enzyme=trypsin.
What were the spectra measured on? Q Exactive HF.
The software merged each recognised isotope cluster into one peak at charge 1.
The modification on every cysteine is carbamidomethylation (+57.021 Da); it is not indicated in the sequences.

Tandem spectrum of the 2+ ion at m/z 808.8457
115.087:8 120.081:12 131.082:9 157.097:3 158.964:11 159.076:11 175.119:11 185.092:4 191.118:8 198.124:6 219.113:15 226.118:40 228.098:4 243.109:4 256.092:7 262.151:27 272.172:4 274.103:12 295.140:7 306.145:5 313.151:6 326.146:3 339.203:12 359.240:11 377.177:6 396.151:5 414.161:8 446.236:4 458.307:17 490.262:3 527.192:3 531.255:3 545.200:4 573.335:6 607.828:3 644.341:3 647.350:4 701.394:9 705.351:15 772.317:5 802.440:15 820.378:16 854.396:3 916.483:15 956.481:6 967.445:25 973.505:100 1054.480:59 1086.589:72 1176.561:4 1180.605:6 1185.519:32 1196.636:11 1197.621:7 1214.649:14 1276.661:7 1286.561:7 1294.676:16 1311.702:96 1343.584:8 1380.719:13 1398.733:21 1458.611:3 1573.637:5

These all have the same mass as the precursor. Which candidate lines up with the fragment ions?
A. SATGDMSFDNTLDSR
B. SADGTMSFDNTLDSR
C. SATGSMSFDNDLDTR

Candidate B, SADGTMSFDNTLDSR. Counting the matched b and y ions gives 11 for A, 14 for B and 3 for C.

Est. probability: 0.99
Explained peaks: 1054.480 y9 | 1185.519 y10 | 262.151 y2 | 967.445 y8 | 820.378 y7 | 705.351 y6 | 274.103 b3 | 120.081 immonium F | 159.076 b2 | 175.119 y1 | 131.082 a2 | 1343.584 y12 | 414.161 b5-H2O | 1286.561 y11 | 256.092 b3-H2O | 377.177 y3 | 545.200 b6-H2O | 490.262 y4 | 1458.611 y13